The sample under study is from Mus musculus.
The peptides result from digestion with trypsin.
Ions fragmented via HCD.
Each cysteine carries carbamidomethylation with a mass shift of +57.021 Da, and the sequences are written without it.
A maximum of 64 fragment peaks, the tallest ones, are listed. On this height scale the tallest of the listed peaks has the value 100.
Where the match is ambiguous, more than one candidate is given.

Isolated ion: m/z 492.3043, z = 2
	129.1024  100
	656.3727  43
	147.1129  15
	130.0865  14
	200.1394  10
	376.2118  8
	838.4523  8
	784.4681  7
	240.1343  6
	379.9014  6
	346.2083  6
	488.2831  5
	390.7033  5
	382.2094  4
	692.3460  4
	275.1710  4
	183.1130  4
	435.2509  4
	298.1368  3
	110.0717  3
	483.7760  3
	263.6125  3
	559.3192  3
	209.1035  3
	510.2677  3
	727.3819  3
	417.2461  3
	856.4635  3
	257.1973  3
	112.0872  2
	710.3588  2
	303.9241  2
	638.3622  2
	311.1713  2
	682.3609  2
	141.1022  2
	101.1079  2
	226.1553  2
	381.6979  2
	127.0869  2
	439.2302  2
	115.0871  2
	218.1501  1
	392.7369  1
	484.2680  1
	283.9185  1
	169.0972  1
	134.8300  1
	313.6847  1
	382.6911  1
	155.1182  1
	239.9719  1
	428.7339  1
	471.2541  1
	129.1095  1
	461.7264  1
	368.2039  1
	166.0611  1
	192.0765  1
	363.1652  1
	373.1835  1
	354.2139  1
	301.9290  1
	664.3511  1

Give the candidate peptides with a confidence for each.
AKKPAAAAGAK - near certain

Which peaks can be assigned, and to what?
Imm-K 101.11
y1-H2O 129.10
y1-NH3 130.09
y1 147.11
b2-NH3 183.11
b2 200.14
y2 218.15
internal-PAA 240.13
y3 275.17
internal-PAAA 311.17
y4 346.21
internal-PAAAA 382.21
y9(2+) 392.74
y5 417.25
internal-PAAAAG 439.23
y6-NH3 471.25
y6 488.28
y7 559.32
y8 656.37
y9 784.47

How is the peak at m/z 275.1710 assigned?
m/z 275.1710, ion y3, the last 3 residues (GAK), charge 1+.